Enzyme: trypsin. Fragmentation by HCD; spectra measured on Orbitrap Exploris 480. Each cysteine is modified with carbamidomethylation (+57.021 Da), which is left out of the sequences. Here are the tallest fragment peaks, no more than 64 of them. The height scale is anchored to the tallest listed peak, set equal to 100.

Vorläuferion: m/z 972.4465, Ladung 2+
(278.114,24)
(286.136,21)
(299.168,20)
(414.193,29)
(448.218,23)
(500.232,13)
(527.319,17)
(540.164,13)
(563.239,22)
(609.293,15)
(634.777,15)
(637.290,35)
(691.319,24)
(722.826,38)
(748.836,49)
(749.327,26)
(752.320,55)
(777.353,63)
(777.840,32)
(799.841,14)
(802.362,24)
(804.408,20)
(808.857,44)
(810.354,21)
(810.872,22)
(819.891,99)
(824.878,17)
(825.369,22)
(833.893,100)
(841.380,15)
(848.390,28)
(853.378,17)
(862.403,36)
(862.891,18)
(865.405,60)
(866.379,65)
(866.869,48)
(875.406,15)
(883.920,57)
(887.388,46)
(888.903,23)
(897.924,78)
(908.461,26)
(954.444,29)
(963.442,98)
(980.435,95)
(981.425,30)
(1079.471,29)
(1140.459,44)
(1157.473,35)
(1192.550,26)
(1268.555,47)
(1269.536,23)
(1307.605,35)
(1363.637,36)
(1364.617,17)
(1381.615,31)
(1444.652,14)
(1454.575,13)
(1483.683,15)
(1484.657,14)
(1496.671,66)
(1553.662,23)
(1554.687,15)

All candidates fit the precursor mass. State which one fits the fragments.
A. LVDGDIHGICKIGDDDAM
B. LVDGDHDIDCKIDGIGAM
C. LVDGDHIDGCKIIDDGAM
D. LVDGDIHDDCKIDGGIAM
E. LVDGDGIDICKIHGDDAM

Option: B; peptide: LVDGDHDIDCKIDGIGAM. Matches (b and y ions) = 7 for A, 27 for B, 13 for C, 21 for D and 7 for E.

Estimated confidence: secure, 99%
Ion assignments: 278.114 [y3], 299.168 [internal GIGA], 448.218 [y5], 500.232 [b5], 563.239 [y6], 609.293 [a6], 634.777 [b11++], 637.290 [b6], 691.319 [b12++], 722.826 [y13++], 748.836 [b13++], 752.320 [b7], 777.353 [b14++], 799.841 [y15-H2O++], 808.857 [y15++], 824.878 [b15-H2O++], 825.369 [b15-NH3++], 833.893 [b15++], 862.403 [b16++], 865.405 [b8], 866.379 [y16++], 888.903 [b17-H2O++], 897.924 [b17++], 963.442 [p-H2O++], 980.435 [b9], 1079.471 [y10], 1140.459 [b10], 1192.550 [y11], 1268.555 [b11], 1307.605 [y12], 1363.637 [b12-H2O], 1364.617 [b12-NH3], 1381.615 [b12], 1444.652 [y13], 1496.671 [b13], 1553.662 [b14]